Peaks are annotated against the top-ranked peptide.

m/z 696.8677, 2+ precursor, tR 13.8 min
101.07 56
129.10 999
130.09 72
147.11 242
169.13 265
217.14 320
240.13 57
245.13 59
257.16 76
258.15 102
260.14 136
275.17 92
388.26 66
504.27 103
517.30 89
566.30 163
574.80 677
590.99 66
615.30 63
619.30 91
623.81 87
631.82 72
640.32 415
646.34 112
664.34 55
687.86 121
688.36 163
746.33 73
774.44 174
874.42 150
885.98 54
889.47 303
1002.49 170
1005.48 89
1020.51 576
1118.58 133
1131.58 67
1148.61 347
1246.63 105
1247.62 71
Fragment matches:
| m/z | ion |
|---|---|
| 147.11 | y1 +K |
| 275.17 | y2 +Q |
| 388.26 | y3 +L |
| 517.30 | y4 +E |
| 646.34 | y5 +E |
| 774.44 | y6 +K |
| 889.47 | y7 +D |
| 1020.51 | y8 +M |
| 1148.61 | y9 +K |
| 574.80 | y9^2 |
| 640.32 | y10^2 +M |
| 245.13 | b2 +LM |
| 504.27 | b4 +KM |
| 619.30 | b5 +D |
| 1005.48 | b8 +KEE |
| 1118.58 | b9 +L |
| 1246.63 | b10 +Q |
| 623.81 | b10^2 |
| 129.10 | y1-H2O |
| 130.09 | y1-NH3 |
| 257.16 | y2-H2O |
| 258.15 | y2-NH3 |
| 1002.49 | y8-H2O |
| 1131.58 | y9-NH3 |
| 566.30 | y9-NH3^2 |
| 631.82 | y10-NH3^2 |
| 615.30 | b10-NH3^2 |
| 217.14 | a2 |
| 687.86 | parent-H2O^2 |
| 688.36 | parent-NH3^2 |
| 260.14 | int(MK) |
| 101.07 | Q immonium |
Ranking: {"LMKMDKEELQK": "99%"}
Modified residues: none
Molecular formula: C59H105N15O19S2
Calculated mass: 1391.7153 Da
Share of listed intensity explained: 89%
Backbone bonds with an ion: 10 of 10
Protein match: 2Fe-2S iron-sulfur cluster binding domain-containing protein (SAMN02745219_03088, A0A1M6L940)
Position in protein: 208-218
Precursor neutral mass: 1391.721 Da

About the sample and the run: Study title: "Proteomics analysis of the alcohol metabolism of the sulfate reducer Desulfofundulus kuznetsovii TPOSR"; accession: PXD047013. Source species: Desulfofundulus sp. TPOSR. Conditions of this sample: strain: TPOSR (DSM 110707); genome: GCF_011393055.1; material: cells; treatment: lactate (20 mM) as electron donor; time: mid-exponential phase. enzyme=trypsin. Instrument and fragmentation method: Orbitrap Exploris 480, HCD.